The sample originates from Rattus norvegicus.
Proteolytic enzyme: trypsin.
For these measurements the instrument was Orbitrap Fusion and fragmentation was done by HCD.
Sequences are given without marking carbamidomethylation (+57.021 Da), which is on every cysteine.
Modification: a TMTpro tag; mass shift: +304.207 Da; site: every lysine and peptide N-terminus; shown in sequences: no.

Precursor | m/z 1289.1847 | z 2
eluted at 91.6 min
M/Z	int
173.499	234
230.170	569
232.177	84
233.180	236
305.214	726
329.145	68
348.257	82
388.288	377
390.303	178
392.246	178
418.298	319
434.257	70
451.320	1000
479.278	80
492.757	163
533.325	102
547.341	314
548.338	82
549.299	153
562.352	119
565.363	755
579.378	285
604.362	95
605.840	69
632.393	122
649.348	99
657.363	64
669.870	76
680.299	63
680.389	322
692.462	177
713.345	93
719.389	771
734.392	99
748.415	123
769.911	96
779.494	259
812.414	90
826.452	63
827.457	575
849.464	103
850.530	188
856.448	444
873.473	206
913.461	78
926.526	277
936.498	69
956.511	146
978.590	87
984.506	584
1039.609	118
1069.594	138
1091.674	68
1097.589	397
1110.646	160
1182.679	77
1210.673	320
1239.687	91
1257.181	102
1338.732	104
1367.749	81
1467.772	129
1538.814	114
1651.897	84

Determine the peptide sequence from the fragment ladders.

The precursor is at m/z 1289.1847, its charge is 2+, and its neutral mass is 2576.355 Da.

Starting from water plus a proton (19.018), the y series reads from the C-terminus:
y1 451.320: +432.302 = K(+304.21)
y2 579.378: +128.058 = Q
y3 692.462: +113.084 = L/I
y4 779.494: +87.032 = S
y5 850.530: +71.036 = A
y6 978.590: +128.060 = Q
y7 1091.674: +113.084 = L/I
Final y -> MH+: 1485.69 = a gap that this step does not resolve

b ions, from the N-terminus, starting at a proton (1.007):
b1 392.246: +391.239 = S with the terminal +304.21
b2 479.278: +87.032 = S
b4 713.345: +234.067 = a gap, perhaps M(+15.99) + S
b5 812.414: +99.069 = V
b6 913.461: +101.047 = T

The complement of y 1091.674 lies 573.23 from b 913.461: a gap that this step does not resolve

What the steps support is SS[gap 234.067]VT[gap 573.23]LQASLQK; they leave the rest open. Leu and Ile weigh the same, so both are written L.

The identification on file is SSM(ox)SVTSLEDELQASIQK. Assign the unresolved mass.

M(ox)S accounts for the 234.067 gap (calc. 234.067).
SLEDE accounts for the 573.23 gap (calc. 573.228).
Peptide mass: 2576.350 Da (calculated).

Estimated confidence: 0.99
Interpreted peaks: tag ion at 305.214; b1 at 392.246; y1 at 451.320; b2 at 479.278; y2-NH3 at 562.352; y2 at 579.378; b4-CH4SO at 649.348; y3 at 692.462; b4 at 713.345; b5-CH4SO at 748.415; y4 at 779.494; b5 at 812.414; b6-CH4SO at 849.464; y5 at 850.530; b6 at 913.461; b7-CH4SO at 936.498; y6 at 978.590; y7 at 1091.674; precursor-CH4SO++ at 1257.181